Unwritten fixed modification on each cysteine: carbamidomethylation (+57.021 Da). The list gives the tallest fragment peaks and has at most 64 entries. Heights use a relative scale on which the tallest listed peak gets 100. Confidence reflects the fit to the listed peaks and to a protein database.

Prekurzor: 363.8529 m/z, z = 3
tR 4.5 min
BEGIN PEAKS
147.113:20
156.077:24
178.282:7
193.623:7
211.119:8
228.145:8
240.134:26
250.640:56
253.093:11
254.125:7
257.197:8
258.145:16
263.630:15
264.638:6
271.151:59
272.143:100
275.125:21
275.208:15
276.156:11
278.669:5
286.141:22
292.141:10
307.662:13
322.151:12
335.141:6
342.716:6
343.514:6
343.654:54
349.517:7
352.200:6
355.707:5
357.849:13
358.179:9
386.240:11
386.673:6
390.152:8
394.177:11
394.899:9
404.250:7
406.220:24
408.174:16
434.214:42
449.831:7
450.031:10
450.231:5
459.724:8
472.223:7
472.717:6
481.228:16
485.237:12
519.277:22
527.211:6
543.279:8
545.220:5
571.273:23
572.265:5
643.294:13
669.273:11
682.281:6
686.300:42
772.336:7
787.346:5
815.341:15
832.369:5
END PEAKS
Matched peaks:
mz,ion
147.113,y1 +K
275.208,y2 +K
404.250,y3 +E
519.277,y4 +D
271.151,b2 +(carb)-AR
434.214,b3 +Y
571.273,b4 +H
286.141,b4(2+)
686.300,b5 +D
343.654,b5(2+)
815.341,b6 +E
408.174,b6(2+)
472.223,b7(2+) +K
257.197,y2-H2O
386.240,y3-H2O
193.623,y3-H2O(2+)
254.125,b2-NH3
669.273,b5-NH3
335.141,b5-NH3(2+)
406.220,a3
543.279,a4
787.346,a6
357.849,precursor-H2O(3+)
358.179,precursor-NH3(3+)
240.134,int EK-H2O
253.093,int HD
258.145,int EK
Best match: (carb)-ARYHDEKK
Conf.: high
Alternative assignments: none in contention
PTMs: carbamylation on the N-terminus; Formula: C46H72N16O15; Monoisotopic mass: 1088.5363 Da; Precursor error: +0.5 ppm; Explained intensity: 52%; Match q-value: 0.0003; Observed mass: 1088.537 Da; Stretches of unproven order: A1-R2

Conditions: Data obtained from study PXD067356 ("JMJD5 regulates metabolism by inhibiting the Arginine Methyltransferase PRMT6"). Species listed for the study: Homo sapiens and Mus musculus. Conditions of this sample: genotype: JMJD5 catalytically dead mutant. Proteins were cut into peptides with trypsin. MS/MS on Orbitrap Fusion Lumos, fragmentation by HCD.